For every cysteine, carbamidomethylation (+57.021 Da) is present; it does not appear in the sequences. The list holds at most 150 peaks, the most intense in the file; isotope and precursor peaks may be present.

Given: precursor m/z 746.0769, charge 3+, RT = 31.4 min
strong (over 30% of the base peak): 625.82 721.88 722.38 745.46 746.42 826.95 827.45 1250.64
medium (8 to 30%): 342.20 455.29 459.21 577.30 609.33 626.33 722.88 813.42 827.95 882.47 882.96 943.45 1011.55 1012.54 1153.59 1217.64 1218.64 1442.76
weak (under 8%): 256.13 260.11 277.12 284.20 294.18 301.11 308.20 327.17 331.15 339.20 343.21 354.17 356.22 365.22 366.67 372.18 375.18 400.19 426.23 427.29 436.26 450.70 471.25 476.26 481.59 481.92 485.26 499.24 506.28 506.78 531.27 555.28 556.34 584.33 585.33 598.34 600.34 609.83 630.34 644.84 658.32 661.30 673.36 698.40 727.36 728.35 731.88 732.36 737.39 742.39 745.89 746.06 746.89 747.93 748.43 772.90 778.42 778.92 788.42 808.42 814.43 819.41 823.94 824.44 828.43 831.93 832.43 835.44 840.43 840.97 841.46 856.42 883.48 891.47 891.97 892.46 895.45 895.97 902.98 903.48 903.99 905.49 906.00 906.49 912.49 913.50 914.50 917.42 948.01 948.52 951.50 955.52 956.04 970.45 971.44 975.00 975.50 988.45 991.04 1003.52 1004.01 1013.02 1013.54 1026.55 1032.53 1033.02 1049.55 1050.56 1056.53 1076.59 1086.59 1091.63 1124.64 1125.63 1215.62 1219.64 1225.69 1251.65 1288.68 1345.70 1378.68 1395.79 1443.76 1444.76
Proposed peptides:
1. LVELEPLPGAPAHVAGTFVYR 99%
Mods: none
Elemental formula: C105H162N26O28
Precursor error: +1.6 ppm
Matched intensity: 47%
Precursor neutral mass: 2235.209 Da
Fragment annotation: y(14)^2+ = 721.88, y(14)^2+ iso1 = 722.38, b(17)^2+ = 826.95, b(17)^2+ iso1 = 827.45, b(3) = 342.20, y(11) = 1217.64, y(14)^2+ iso2 = 722.88, y(14) = 1442.76, b(17)^2+ iso2 = 827.95, y(11) iso1 = 1218.64, y(17)-H2O^2+ = 882.47, y(11)^2+ = 609.33, y(7) = 813.42, b(4) = 455.29, y(17)-H2O^2+ iso1 = 882.96, y(14) iso1 = 1443.76, y(17)^2+ = 891.47, int(ELE) = 372.18, y(17)^2+ iso1 = 891.97, y(11)^2+ iso1 = 609.83, b(5) = 584.33, int(PLPGA) = 436.26, y(15)^2+ = 778.42, int(VELE) = 471.25, y(8) = 912.49, y(18)^2+ = 948.01, y(9) = 1049.55, y(9)-NH3 = 1032.53, y(6) = 742.39, y(12) = 1288.68, y(15)^2+ iso1 = 778.92, y(19)-H2O^2+ = 1003.52, y(14) iso2 = 1444.76, int(ELE-H2O) = 354.17, y(13)^2+ = 673.36, a(4) = 427.29, b(3) iso1 = 343.21, y(12)^2+ = 644.84, a(5) = 556.34, y(8) iso1 = 913.50, y(13) = 1345.70, y(9) iso1 = 1050.56, y(8)-NH3 = 895.45, y(8) iso2 = 914.50, y(17)^2+ iso2 = 892.46, int(LPGA) = 339.20, int(PGAPAH) = 531.27, int(PLP) = 308.20

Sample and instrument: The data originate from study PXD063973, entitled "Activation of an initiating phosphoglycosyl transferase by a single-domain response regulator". Sample species: Myxococcus xanthus DK 1622. Digestion enzyme: trypsin. These are HCD spectra acquired on Orbitrap Exploris 480.